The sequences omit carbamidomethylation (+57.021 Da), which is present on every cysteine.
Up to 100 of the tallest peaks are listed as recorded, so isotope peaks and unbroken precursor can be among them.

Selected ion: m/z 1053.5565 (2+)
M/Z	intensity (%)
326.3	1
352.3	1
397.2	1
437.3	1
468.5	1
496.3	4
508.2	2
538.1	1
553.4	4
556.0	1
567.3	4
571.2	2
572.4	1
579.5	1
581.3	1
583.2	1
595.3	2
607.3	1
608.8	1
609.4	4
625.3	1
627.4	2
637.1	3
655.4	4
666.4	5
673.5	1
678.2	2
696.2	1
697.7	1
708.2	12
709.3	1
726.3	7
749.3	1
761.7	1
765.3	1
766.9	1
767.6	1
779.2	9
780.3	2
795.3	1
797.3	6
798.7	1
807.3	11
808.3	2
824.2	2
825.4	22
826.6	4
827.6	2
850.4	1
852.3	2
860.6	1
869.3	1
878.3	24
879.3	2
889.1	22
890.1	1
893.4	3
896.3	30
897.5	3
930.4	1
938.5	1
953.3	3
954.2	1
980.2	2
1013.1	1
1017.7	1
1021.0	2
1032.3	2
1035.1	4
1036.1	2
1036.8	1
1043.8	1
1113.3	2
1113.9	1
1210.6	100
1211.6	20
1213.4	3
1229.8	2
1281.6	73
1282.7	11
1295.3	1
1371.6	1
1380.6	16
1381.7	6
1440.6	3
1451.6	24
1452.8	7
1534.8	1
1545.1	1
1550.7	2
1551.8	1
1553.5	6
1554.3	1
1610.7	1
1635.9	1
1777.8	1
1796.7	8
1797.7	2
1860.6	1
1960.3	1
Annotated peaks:
1210.6,y10
1281.6,y11
896.3,b9
1451.6,y13
878.3,b9-H2O
889.1,y16++
825.4,b8
1211.6,y10 iso1
1380.6,y12
708.2,b7-H2O
1282.7,y11 iso1
807.3,b8-H2O
1796.7,b17
1452.8,y13 iso1
726.3,b7
797.3,a8
1381.7,y12 iso1
666.4,y5
655.4,b6
553.4,y4
496.3,y3
826.6,b8 iso1
1440.6,b14
893.4,y7
637.1,b6-H2O
953.3,y17++
1213.4,b12
1797.7,b17 iso1
1550.7,y14
808.3,b8-H2O iso1
879.3,b9-H2O iso1
709.3,b7-H2O iso1
1551.8,y14 iso1
What it could be:
1) VTEPEVAVAPGYQVIGWYK (prob. 0.99)
Mods: none; Chemical formula: C100H148N22O28; Organism: Anaerotignum neopropionicum; Order not fixed by the main ion series: V1-T2, P4-E5, P10-Y12, Q13-V14, Y18-K19

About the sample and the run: The study covers Acetobacterium wieringae and Anaerotignum neopropionicum DSM 3847. Experimental condition: strain: Acetobacterium wieringae strain JM + Anaerotignum neopropionicum DSM 3847; material: cell pellet; treatment: carbon monoxide with 20 mM acetate; medium: basal medium with 1 mM formate, 0.1 g/L yeast extract, 20 mM acetate, CO/N2/CO2 (50:30:20) headspace; time: day 15; extract: SDS lysate, in-gel trypsin digest; fraction: gel slice 1. Digest: trypsin. The spectra come from LTQ Orbitrap, and fragmentation was by CID. Fragments were measured at unit resolution, so match them within 0.5 m/z.